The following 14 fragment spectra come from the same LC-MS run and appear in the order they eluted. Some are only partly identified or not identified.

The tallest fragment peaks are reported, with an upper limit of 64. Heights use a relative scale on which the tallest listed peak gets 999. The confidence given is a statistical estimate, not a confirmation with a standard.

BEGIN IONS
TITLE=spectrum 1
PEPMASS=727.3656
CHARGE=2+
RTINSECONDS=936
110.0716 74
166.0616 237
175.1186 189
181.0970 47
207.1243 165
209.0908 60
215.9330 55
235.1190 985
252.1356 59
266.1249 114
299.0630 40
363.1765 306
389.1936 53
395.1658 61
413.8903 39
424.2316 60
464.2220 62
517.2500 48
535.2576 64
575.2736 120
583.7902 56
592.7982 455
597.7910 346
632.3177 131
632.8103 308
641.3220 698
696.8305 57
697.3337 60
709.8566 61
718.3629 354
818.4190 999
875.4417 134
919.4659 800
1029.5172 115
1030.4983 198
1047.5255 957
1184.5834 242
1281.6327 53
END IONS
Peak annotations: 175.12 y1 +R; 818.42 y7; 919.47 y8 +T; 1047.53 y9 +Q; 1184.58 y10 +H; 592.80 y10^2+; 1281.63 y11 +P; 641.32 y11^2+; 535.26 b5; 1029.52 y9-H2O; 1030.50 y9-NH3; 583.79 y10-H2O^2+; 632.32 y11-H2O^2+; 632.81 y11-NH3^2+; 252.14 b3-H2O; 389.19 b4-H2O; 517.25 b5-H2O; 718.36 p-H2O^2+; 207.12 internal PH-CO; 235.12 internal PH; 266.12 internal HQ; 363.18 internal PHQ; 464.22 internal TPHQ; 110.07 imm H
Rank 1: ATPHQTPTTC[Carbamidomethyl]AIR
Estimated confidence: almost certain
PTMs: carbamidomethylation on C10 | Share of listed intensity explained: 84% | Source protein: EF-hand domain-containing protein (FRAAL2455, Q0RMZ2)

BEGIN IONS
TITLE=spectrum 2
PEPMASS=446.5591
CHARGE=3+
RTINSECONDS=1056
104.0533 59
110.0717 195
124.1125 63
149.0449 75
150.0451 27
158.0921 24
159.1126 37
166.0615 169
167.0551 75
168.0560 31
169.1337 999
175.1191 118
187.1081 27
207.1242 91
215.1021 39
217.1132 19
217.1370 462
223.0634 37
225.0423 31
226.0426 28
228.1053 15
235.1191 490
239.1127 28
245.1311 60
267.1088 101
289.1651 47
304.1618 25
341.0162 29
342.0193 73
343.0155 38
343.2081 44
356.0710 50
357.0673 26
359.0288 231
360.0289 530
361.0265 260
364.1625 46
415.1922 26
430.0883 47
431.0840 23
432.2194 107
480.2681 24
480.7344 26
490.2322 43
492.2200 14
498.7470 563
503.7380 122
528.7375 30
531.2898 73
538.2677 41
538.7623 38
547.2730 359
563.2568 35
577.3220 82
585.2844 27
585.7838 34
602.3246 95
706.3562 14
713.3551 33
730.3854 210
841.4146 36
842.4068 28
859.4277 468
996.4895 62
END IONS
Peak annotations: 175.12 y1 +R; 304.16 y2 +E; 432.22 y3 +Q; 531.29 y4 +V; 602.32 y5 +A; 730.39 y6 +Q; 859.43 y7 +E; 996.49 y8 +H; 498.75 y8^2+; 547.27 y9^2+ +P; 245.13 b2 +LM; 158.09 y1-NH3; 415.19 y3-NH3; 713.36 y6-NH3; 841.41 y7-H2O; 842.41 y7-NH3; 490.23 y8-NH3^2+; 538.27 y9-H2O^2+; 538.76 y9-NH3^2+; 217.14 a2; 207.12 internal PH-CO; 235.12 internal PH; 239.11 internal HE-CO; 267.11 internal HE; 364.16 internal PHE; 492.22 internal PHEQ; 563.26 internal PHEQA; 104.05 imm M; 110.07 imm H
Rank 1: LMPHEQAVQER
Estimated confidence: almost certain
PTMs: none | Share of listed intensity explained: 53% | Source protein: Cytochrome bc1 complex Rieske iron-sulfur subunit (qcrA, Q0RFJ3)

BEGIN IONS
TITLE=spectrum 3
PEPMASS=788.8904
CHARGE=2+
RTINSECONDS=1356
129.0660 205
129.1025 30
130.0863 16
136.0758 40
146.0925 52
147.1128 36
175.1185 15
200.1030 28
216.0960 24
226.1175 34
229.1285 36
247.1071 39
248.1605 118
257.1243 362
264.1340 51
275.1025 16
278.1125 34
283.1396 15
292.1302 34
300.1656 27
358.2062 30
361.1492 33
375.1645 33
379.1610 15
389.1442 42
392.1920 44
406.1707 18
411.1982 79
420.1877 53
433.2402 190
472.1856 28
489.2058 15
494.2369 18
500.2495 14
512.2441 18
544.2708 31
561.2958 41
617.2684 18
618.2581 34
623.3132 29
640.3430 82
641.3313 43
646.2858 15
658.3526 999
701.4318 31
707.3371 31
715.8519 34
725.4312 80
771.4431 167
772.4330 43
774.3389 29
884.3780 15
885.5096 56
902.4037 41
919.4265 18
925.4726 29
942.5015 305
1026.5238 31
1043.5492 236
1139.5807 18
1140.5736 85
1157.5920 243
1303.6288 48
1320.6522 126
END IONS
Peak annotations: 147.11 y1 +K; 248.16 y2 +T; 433.24 y4 +GQ; 561.30 y5 +Q; 658.35 y6 +P; 771.44 y7 +L; 942.50 y9 +GN; 1043.55 y10 +T; 1157.59 y11 +N; 1320.65 y12 +Y; 129.07 b2 +GA; 257.12 b3 +Q; 420.19 b4 +Y; 919.43 b9; 129.10 y1-H2O; 130.09 y1-NH3; 358.21 y3-H2O; 544.27 y5-NH3; 640.34 y6-H2O; 641.33 y6-NH3; 925.47 y9-NH3; 1026.52 y10-NH3; 1139.58 y11-H2O; 1140.57 y11-NH3; 1303.63 y12-NH3; 715.85 y13-H2O^2+; 617.27 b6-H2O; 618.26 b6-NH3; 902.40 b9-NH3; 229.13 a3; 392.19 a4; 200.10 internal AQ; 216.10 internal NT; 226.12 internal PQ; 264.13 internal QY-CO; 278.11 internal YN; 283.14 internal PQG; 292.13 internal QY; 361.15 internal YNT-H2O; 379.16 internal YNT; 406.17 internal QYN; 411.20 internal PQGQ; 512.24 internal PQGQT; 136.08 imm Y
Rank 1: GAQYNTGNLPQGQTK
Estimated confidence: almost certain
PTMs: none | Share of listed intensity explained: 87% | Source protein: 4Fe-4S ferredoxin-type domain-containing protein (FRAAL6636, Q0RBC7)

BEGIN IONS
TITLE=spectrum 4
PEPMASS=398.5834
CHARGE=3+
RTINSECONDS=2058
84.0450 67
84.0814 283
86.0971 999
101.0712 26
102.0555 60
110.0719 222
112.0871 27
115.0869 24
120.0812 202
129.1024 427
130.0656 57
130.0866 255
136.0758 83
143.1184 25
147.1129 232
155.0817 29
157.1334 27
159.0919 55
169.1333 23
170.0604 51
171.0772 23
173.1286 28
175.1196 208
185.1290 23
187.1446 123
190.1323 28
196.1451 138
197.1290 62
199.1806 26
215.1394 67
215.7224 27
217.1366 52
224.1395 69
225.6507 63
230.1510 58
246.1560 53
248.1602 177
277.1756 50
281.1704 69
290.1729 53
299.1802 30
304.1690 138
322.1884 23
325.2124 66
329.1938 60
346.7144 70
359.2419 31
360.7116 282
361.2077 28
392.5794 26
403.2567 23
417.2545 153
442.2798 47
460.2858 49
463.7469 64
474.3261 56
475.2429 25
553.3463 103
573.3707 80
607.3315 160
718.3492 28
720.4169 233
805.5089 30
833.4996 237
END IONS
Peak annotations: 147.11 y1 +K; 248.16 y2 +T; 474.33 y4 +LL; 607.33 b5; 304.17 b5^2+; 720.42 b6 +L; 360.71 b6^2+; 833.50 b7 +L; 417.25 b7^2+; 129.10 y1-H2O; 130.09 y1-NH3; 230.15 y2-H2O; 442.28 y8-NH3^2+; 805.51 a7; 392.58 p-H2O^3+; 157.13 internal LA-CO; 185.13 internal LA; 187.14 internal LT-CO; 197.13 internal LT-H2O; 215.14 internal LT; 84.05 imm E-H2O; 84.08 imm K-NH3; 86.10 imm L/I; 102.06 imm E; 110.07 imm H; 112.09 imm R-NH3
Rank 1: HRLAELLLTK
Estimated confidence: almost certain
PTMs: none | Share of listed intensity explained: 68% | Source protein: Iron-dependent repressor (dtxR, Q0RS91)

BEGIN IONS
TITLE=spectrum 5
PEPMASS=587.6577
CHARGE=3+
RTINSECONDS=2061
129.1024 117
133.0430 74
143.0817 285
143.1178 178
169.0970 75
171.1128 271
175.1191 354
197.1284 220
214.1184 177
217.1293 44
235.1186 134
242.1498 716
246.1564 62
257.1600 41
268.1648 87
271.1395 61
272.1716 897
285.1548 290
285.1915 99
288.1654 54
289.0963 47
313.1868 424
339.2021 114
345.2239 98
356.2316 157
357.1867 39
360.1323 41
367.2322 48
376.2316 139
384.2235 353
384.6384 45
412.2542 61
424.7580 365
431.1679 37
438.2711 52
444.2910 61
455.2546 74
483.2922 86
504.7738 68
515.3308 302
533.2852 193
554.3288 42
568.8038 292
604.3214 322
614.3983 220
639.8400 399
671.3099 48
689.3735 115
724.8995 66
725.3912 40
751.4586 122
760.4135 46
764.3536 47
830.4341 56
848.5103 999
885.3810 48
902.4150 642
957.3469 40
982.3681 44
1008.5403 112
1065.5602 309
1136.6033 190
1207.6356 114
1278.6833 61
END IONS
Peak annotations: 175.12 y1 +R; 246.16 y2 +A; 345.22 y3 +V; 444.29 y4 +V; 515.33 y5 +A; 614.40 y6 +V; 751.46 y7 +H; 376.23 y7^2+; 848.51 y8 +P; 424.76 y8^2+; 1008.54 y9 +C[Carbamidomethyl]; 504.77 y9^2+; 1065.56 y10 +G; 533.29 y10^2+; 1136.60 y11 +A; 568.80 y11^2+; 1207.64 y12 +A; 604.32 y12^2+; 1278.68 y13 +A; 639.84 y13^2+; 689.37 y14^2+ +V; 724.90 y15^2+ +A; 760.41 y16^2+ +A; 143.08 b2 +AA; 242.15 b3 +V; 313.19 b4 +A; 384.22 b5 +A; 483.29 b6 +V; 554.33 b7 +A; 285.19 a4; 356.23 a5; 143.12 internal AV-CO; 171.11 internal AV; 214.12 internal AAA; 235.12 internal PH; 271.14 internal AAAG; 289.10 internal AGC[Carbamidomethyl]; 360.13 internal AAGC[Carbamidomethyl]; 133.04 imm C(cam)
Rank 1: AAVAAVAAAGC[Carbamidomethyl]PHVAVVAR
Estimated confidence: almost certain
PTMs: carbamidomethylation on C11 | Share of listed intensity explained: 71% | Source protein: Shikimate 5-dehydrogenase (aroE, Q0RF68)

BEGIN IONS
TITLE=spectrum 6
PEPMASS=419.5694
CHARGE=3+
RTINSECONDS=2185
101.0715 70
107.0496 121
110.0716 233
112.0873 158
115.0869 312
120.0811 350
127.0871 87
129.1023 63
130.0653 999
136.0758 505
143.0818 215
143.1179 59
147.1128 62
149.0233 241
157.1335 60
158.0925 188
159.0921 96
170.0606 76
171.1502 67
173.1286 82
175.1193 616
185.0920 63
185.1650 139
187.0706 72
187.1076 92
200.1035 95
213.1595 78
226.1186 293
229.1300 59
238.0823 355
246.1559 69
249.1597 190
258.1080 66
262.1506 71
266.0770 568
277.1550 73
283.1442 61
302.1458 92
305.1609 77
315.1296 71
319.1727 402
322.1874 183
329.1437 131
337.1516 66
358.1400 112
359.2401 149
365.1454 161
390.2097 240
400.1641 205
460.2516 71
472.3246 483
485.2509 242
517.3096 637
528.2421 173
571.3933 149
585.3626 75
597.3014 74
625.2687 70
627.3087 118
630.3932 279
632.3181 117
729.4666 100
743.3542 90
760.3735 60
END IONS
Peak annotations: 175.12 y1 +R; 262.15 y2 +S; 319.17 y3 +G; 517.31 y5 +VV; 630.39 y6 +L; 729.47 y7 +V; 143.08 b2 +AA; 329.14 b4 +AD; 528.24 b6 +AQ; 627.31 b7 +V; 158.09 y1-NH3; 302.15 y3-NH3; 115.09 a2; 258.11 internal AAD; 315.13 internal DAQ; 101.07 imm Q; 112.09 imm R-NH3
Rank 1: AAADAQVLVVGSR
Estimated confidence: almost certain
PTMs: none | Share of listed intensity explained: 32% | Source protein: Stress-inducible protein putative adenine nucleotide-binding domain (FRAAL4243, Q0RHY8)

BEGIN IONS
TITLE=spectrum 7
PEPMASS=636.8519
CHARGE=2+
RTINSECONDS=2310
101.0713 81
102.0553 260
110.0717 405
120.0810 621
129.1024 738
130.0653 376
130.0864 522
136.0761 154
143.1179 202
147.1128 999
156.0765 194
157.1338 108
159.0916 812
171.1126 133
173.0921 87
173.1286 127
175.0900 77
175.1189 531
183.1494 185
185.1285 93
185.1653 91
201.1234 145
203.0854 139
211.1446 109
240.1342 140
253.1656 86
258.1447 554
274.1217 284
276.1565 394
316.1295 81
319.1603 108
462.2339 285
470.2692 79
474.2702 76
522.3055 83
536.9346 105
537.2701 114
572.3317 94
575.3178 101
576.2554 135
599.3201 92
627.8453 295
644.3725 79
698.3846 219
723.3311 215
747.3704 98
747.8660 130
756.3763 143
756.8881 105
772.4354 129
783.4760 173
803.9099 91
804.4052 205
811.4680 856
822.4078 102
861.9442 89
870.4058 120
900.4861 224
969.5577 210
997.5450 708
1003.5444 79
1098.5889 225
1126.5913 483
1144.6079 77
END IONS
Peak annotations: 147.11 y1 +K; 276.16 y2 +E; 462.23 y3 +W; 575.32 y4 +L; 572.33 y9^2+; 470.27 b4; 599.32 b5 +E; 698.38 b6 +V; 811.47 b7 +L; 997.55 b8 +W; 1126.59 b9 +E; 129.10 y1-H2O; 130.09 y1-NH3; 258.14 y2-H2O; 102.06 a1; 173.09 a2; 783.48 a7; 969.56 a8; 1098.59 a9; 627.85 p-H2O^2+; 157.13 internal AL-CO; 185.13 internal AL; 316.13 internal WE; 159.09 imm W
Rank 1: EALREVLWEK
Estimated confidence: almost certain
PTMs: none | Share of listed intensity explained: 56% | Source protein: Glycosyl transferase (FRAAL1237, Q0RRC2)
Likely interfering peptide: MAAVQQAVELGR [z=2] - 175.12 y1; 203.09 b2; 274.12 b3; 474.27 y4; 644.37 y6; 772.44 y7; 900.49 y8

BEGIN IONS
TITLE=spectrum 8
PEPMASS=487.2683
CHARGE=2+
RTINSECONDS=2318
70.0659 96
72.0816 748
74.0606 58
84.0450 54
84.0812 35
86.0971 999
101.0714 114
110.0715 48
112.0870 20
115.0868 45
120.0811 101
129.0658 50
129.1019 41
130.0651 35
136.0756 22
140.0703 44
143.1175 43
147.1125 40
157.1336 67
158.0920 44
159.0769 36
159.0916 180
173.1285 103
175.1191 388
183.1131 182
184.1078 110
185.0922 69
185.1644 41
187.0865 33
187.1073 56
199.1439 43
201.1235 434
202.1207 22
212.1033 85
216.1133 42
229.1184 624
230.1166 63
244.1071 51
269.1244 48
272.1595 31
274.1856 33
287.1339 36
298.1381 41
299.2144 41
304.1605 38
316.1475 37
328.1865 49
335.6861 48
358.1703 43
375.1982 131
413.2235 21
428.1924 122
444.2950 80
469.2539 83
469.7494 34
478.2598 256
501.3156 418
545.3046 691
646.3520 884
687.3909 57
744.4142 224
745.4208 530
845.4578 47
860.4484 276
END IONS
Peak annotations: 175.12 y1 +R; 304.16 y2 +E; 375.20 y3 +A; 545.30 y5 +GL; 646.35 y6 +T; 745.42 y7 +V; 860.45 y8 +D; 229.12 b2 +LD; 328.19 b3 +V; 158.09 y1-NH3; 287.13 y2-NH3; 358.17 y3-NH3; 201.12 a2; 478.26 p-H2O^2+; 159.08 internal TG; 272.16 internal TGL; 72.08 imm V; 74.06 imm T; 84.05 imm E-H2O; 86.10 imm L/I; 112.09 imm R-NH3
Rank 1: LDVTGLAER
Estimated confidence: almost certain
PTMs: none | Share of listed intensity explained: 67% | Source protein: Thioredoxin domain-containing protein (FRAAL5492, Q0REI5)
Likely interfering peptide: QTGWGGLVR [z=2] - 274.19 y2; 444.30 y4; 501.32 y5; 687.39 y6; 744.41 y7; 845.46 y8

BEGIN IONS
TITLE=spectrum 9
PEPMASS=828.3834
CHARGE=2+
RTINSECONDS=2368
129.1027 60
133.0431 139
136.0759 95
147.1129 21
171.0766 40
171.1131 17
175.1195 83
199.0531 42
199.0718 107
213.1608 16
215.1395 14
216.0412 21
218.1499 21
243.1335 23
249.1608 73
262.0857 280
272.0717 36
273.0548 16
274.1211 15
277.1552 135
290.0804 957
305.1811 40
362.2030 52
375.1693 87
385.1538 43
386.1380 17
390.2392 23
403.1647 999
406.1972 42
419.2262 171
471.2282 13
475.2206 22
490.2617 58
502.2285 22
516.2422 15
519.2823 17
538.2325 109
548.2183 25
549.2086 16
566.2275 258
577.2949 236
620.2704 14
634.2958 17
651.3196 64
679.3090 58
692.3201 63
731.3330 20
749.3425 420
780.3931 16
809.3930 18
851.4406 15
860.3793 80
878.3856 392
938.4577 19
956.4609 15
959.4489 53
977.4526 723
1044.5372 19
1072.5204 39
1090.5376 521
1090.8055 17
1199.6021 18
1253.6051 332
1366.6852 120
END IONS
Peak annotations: 147.11 y1 +K; 218.15 y2 +A; 305.18 y3 +S; 362.20 y4 +G; 419.23 y5 +G; 490.26 y6 +A; 577.29 y7 +S; 692.32 y8 +D; 749.34 y9 +G; 878.39 y10 +E; 977.45 y11 +V; 1090.54 y12 +I; 1253.61 y13 +Y; 1366.69 y14 +L; 290.08 b2 +C[Carbamidomethyl]E; 403.16 b3 +L; 566.23 b4 +Y; 679.31 b5 +I; 129.10 y1-H2O; 731.33 y9-H2O; 860.38 y10-H2O; 959.45 y11-H2O; 1072.52 y12-H2O; 272.07 b2-H2O; 385.15 b3-H2O; 548.22 b4-H2O; 133.04 a1; 262.09 a2; 538.23 a4; 651.32 a5; 213.16 internal IV; 215.14 internal EL-CO; 243.13 internal EL; 249.16 internal LY-CO; 277.16 internal LY; 390.24 internal LYI; 406.20 internal ELY; 519.28 internal ELYI; 136.08 imm Y
Rank 1: C[Carbamidomethyl]ELYIVEGDSAGGSAK
Estimated confidence: almost certain
PTMs: carbamidomethylation on C1 | Share of listed intensity explained: 91% | Source protein: DNA gyrase subunit B (gyrB, Q0RUP2)

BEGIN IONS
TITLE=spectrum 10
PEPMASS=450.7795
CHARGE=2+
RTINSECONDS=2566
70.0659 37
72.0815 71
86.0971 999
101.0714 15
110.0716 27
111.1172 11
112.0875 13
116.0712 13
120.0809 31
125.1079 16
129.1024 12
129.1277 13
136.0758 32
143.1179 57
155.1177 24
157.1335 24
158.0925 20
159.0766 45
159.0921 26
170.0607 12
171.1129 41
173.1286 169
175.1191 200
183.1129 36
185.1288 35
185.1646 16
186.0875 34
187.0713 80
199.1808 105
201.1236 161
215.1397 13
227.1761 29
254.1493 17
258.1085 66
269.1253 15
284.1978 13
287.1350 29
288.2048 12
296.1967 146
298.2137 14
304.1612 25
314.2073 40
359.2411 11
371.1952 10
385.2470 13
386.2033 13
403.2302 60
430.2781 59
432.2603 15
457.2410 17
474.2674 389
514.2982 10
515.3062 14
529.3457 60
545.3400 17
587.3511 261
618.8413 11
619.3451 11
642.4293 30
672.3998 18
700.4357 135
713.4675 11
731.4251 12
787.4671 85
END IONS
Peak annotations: 175.12 y1 +R; 304.16 y2 +E; 403.23 y3 +V; 474.27 y4 +A; 587.35 y5 +I; 700.44 y6 +L; 787.47 y7 +S; 201.12 b2 +LS; 314.21 b3 +L; 158.09 y1-NH3; 287.14 y2-NH3; 386.20 y3-NH3; 457.24 y4-NH3; 183.11 b2-H2O; 296.20 b3-H2O; 173.13 a2; 143.12 internal AV-CO; 157.13 internal IA-CO; 171.11 internal AV; 185.13 internal IA; 199.18 internal LI-CO; 227.18 internal LI; 284.20 internal IAV; 298.21 internal LIA; 385.25 internal SLIA; 72.08 imm V; 86.10 imm L/I; 112.09 imm R-NH3
Rank 1: LSLIAVER
Estimated confidence: more likely than not
Not ruled out: LSLLAVER - less likely
The sequence fits with Ile and with Leu.

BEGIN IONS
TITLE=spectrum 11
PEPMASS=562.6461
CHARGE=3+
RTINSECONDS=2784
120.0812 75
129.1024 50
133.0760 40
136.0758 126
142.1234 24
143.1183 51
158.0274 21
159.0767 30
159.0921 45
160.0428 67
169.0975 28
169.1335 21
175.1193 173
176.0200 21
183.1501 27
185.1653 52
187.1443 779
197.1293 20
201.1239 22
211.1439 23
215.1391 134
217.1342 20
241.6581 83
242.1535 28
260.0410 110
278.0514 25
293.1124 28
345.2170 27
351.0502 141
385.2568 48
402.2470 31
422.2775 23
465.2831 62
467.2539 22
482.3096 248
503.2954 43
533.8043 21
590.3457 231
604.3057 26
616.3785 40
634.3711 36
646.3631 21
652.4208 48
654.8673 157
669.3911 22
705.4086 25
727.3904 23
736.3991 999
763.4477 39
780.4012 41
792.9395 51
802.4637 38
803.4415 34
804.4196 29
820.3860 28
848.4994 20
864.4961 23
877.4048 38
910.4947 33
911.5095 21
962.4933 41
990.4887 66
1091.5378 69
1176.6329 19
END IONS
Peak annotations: 175.12 y1 +R; 385.26 y3 +PL; 482.31 y4 +P; 241.66 y4^2+; 652.42 y6 +GI; 910.49 y8 +EE; 533.80 y9^2+ +R; 590.35 y10^2+ +L; 654.87 y11^2+ +E; 736.40 y12^2+ +Y; 792.94 y13^2+ +L; 215.14 b2 +TL; 1091.54 b9; 465.28 y4-NH3; 763.45 y7-H2O; 727.39 y12-H2O^2+; 197.13 b2-H2O; 187.14 a2; 183.15 internal IP-CO; 211.14 internal IP; 293.11 internal YE; 136.08 imm Y
Rank 1: TLYELREEGIPPLR
Estimated confidence: almost certain
PTMs: none | Share of listed intensity explained: 68% | Source protein: Iron-dependent repressor (dtxR, Q0RS91)

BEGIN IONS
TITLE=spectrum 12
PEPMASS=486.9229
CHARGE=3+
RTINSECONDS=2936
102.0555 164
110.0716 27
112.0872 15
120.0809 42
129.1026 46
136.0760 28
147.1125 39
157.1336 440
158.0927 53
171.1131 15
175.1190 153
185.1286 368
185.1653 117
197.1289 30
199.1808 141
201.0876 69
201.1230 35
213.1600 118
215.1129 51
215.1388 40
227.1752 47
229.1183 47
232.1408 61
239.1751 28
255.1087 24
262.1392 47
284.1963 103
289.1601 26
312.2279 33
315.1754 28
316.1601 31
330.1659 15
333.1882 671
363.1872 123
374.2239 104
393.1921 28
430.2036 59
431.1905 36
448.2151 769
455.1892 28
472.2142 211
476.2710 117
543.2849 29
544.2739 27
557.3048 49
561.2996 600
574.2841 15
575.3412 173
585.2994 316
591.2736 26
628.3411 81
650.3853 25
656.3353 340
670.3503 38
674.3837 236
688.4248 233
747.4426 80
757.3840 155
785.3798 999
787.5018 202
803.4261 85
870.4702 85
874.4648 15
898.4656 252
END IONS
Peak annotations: 175.12 y1 +R; 232.14 y2 +G; 333.19 y3 +T; 448.22 y4 +D; 561.30 y5 +L; 674.38 y6 +L; 803.43 y7 +E; 874.46 y8 +A; 472.21 b4; 585.30 b5 +L; 656.34 b6 +A; 785.38 b7 +E; 393.19 b7^2+; 898.47 b8 +L; 158.09 y1-NH3; 215.11 y2-NH3; 316.16 y3-NH3; 430.20 y4-H2O; 431.19 y4-NH3; 543.28 y5-H2O; 544.27 y5-NH3; 255.11 b2-NH3; 455.19 b4-NH3; 315.18 a3; 557.30 a5; 628.34 a6; 757.38 a7; 870.47 a8; 199.18 internal LL-CO; 201.09 internal AE; 201.12 internal LD-CO; 227.18 internal LL; 229.12 internal LD; 330.17 internal LDT; 102.06 imm E; 112.09 imm R-NH3
Rank 1: DRAELAELLDTGR
Estimated confidence: almost certain
PTMs: none | Share of listed intensity explained: 69% | Source protein: Quinone oxidoreductase (FRAAL1956, Q0RPC7)
Likely interfering peptide: ALVLVLTDK [z=2] - 147.11 y1; 185.13 b2; 262.14 y2; 284.20 b3; 363.19 y3; 476.27 y4; 575.34 y5; 688.42 y6

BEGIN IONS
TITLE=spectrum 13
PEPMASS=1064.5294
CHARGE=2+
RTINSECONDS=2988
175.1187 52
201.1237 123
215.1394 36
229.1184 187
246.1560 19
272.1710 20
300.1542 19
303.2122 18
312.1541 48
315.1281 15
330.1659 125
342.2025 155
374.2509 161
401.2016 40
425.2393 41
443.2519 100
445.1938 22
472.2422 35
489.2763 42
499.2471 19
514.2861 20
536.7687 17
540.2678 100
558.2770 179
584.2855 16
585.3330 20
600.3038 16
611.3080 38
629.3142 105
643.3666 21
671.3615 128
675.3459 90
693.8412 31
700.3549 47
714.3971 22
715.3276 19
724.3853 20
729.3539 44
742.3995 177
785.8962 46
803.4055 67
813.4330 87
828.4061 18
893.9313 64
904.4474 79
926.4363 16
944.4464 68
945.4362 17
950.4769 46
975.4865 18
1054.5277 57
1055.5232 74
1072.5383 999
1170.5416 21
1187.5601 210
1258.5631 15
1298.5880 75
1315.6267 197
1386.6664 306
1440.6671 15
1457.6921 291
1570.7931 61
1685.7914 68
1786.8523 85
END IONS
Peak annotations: 303.21 y2 +RK; 374.25 y3 +A; 489.28 y4 +D; 675.35 y6 +GE; 803.41 y7 +Q; 904.45 y8 +T; 975.49 y9 +A; 1072.54 y10 +P; 536.77 y10^2+; 1187.56 y11 +D; 1315.63 y12 +Q; 1386.67 y13 +A; 693.84 y13^2+; 1457.69 y14 +A; 729.35 y14^2+; 1570.79 y15 +L; 785.90 y15^2+; 1685.79 y16 +D; 1786.85 y17 +T; 893.93 y17^2+; 950.48 y18^2+ +I; 229.12 b2 +DI; 342.20 b3 +I; 443.25 b4 +T; 558.28 b5 +D; 671.36 b6 +L; 742.40 b7 +A; 813.43 b8 +A; 600.30 y5-H2O; 1054.53 y10-H2O; 1170.54 y11-NH3; 1298.59 y12-NH3; 1440.67 y14-NH3; 425.24 b4-H2O; 540.27 b5-H2O; 724.39 b7-H2O; 201.12 a2; 643.37 a6; 1055.52 p-H2O^2+; 215.14 internal IT; 300.15 internal DLA; 312.15 internal ITD-H2O; 315.13 internal AQD; 330.17 internal ITD; 401.20 internal TDLA
Rank 1: DIITDLAAQDPATQGEDARK
Estimated confidence: almost certain
PTMs: none | Share of listed intensity explained: 89% | Source protein: Zinc metalloendopeptidase (FRAAL4107, Q0RIC1)

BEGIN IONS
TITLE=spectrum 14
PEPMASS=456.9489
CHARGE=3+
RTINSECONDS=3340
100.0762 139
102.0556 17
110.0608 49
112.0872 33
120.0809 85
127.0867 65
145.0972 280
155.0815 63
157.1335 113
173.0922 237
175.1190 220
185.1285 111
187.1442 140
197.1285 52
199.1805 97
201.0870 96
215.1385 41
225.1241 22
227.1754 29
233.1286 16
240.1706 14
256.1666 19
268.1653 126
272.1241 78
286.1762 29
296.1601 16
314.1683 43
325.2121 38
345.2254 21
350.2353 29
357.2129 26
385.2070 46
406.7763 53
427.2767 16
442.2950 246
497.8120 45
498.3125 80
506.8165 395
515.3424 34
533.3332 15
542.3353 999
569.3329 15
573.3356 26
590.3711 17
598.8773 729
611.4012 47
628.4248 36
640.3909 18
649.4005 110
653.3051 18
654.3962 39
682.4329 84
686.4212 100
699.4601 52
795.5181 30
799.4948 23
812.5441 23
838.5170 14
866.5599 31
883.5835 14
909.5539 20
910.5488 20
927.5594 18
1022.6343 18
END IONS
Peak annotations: 175.12 y1 +R; 515.34 y4 +ALR; 628.42 y5 +L; 699.46 y6 +A; 350.24 y6^2+; 812.54 y7 +L; 406.78 y7^2+; 883.58 y8 +A; 442.30 y8^2+; 506.82 y9^2+ +E; 542.34 y10^2+ +A; 598.88 y11^2+ +L; 649.40 y12^2+ +T; 173.09 b2 +AT; 286.18 b3 +L; 357.21 b4 +A; 427.28 y3-NH3; 498.31 y4-NH3; 611.40 y5-NH3; 682.43 y6-NH3; 795.52 y7-NH3; 866.56 y8-NH3; 497.81 y9-H2O^2+; 533.33 y10-H2O^2+; 640.39 y12-H2O^2+; 155.08 b2-H2O; 268.17 b3-H2O; 145.10 a2; 157.13 internal LA-CO; 185.13 internal LA; 187.14 internal TL-CO; 197.13 internal TL-H2O; 201.09 internal AE; 215.14 internal TL; 256.17 internal ALA; 272.12 internal AEA; 296.16 internal LAE-H2O; 314.17 internal LAE; 385.21 internal LAEA; 102.06 imm E; 112.09 imm R-NH3
Rank 1: ATLAEALALALRR
Estimated confidence: almost certain
PTMs: none | Share of listed intensity explained: 84% | Source protein: Positive regulator of sigma-B (FRAAL1275, Q0RR85)

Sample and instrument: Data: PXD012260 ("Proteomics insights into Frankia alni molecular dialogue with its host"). Origin (species): Frankia alni ACN14a. Recorded for this sample: strain: ACN14a. Protease for the digest: trypsin. Recorded on Q Exactive.